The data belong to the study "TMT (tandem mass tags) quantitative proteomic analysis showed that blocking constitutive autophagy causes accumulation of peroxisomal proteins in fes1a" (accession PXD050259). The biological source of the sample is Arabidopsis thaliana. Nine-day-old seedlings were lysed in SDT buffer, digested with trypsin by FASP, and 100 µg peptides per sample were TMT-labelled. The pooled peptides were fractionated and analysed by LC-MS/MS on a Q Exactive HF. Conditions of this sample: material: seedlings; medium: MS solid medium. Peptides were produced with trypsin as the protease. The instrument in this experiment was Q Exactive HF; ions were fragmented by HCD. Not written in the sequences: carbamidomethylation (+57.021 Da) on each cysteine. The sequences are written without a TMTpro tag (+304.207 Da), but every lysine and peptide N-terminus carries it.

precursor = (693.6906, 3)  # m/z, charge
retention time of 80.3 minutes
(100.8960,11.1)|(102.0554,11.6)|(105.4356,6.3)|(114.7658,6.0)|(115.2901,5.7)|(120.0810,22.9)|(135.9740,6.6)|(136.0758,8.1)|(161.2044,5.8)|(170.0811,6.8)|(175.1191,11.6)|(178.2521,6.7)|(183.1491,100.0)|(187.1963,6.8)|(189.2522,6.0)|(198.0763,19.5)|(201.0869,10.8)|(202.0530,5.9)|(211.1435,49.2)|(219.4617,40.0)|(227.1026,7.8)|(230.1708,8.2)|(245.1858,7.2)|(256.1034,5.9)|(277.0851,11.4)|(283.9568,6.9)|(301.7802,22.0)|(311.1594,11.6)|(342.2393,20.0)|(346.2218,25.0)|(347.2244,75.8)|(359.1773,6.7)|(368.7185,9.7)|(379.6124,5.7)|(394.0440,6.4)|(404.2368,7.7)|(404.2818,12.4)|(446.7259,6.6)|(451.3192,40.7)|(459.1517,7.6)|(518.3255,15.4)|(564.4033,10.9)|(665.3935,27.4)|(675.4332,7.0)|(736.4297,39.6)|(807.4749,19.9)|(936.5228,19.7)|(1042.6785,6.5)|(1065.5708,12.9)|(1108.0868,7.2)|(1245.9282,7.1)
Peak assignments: 245.1858: y2, 342.2393: y3, 404.2818: b1, 518.3255: b3, 665.3935: b4, 736.4297: b5, 807.4749: b6, 936.5228: b7, 102.0554: imm E, 120.0810: imm F
Best candidate: VGGFAAEEAM[Oxidation]EDPIPIL [99%]
Monoisotopic mass: 2078.0566 Da
Mass error: -3.2 ppm
Intensity explained: 24%
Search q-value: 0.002
Residues the ladder does not order: E8-I14